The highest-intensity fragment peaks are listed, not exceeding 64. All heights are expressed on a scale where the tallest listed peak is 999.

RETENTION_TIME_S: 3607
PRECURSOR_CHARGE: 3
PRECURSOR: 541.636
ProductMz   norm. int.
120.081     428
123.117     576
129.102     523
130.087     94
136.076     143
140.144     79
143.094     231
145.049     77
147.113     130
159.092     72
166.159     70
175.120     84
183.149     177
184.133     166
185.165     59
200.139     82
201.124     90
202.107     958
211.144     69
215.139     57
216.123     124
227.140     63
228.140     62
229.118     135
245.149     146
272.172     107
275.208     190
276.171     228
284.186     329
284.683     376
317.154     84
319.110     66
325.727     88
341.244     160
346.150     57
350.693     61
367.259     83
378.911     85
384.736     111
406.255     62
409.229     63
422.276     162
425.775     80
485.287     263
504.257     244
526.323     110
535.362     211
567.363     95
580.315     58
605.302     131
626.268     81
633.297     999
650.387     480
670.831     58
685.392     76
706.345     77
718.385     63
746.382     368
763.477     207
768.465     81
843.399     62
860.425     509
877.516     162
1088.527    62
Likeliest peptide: ARFEELNIDLFKK
Confidence: high, 99%
Not ruled out: -
Modifications: none | Molecular formula: C75H119N19O21 | Matched intensity: 44% | Bond coverage: 9 of 12 | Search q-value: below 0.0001 | Protein: Molecular chaperones GRP78/BiP/KAR2, HSP70 superfamily (HSP, D7FQC8) | Location: 325-337 | Species: Ectocarpus siliculosus | Measured neutral mass: 1621.886 Da
Peak identities: y1 147.113, y2 275.208, y3 422.276, y4 535.362, y5 650.387, y6 763.477, y7 877.516, b4 504.257, b5 633.297, b5²⁺ 317.154, b6 746.382, b7 860.425, b9 1088.527, y1-H2O 129.102, y1-NH3 130.087, b7-NH3 843.399, a5 605.302, a6 718.385, imm. F 120.081

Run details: The analysed material came from Ectocarpus siliculosus. The sample: strain: Ec32; material: histones from isolated nuclei; extract: acid-extracted histones, SDS-PAGE gel band, protease digest. Digestion: trypsin. Spectra were acquired by HCD fragmentation; the instrument was Q Exactive HF-X.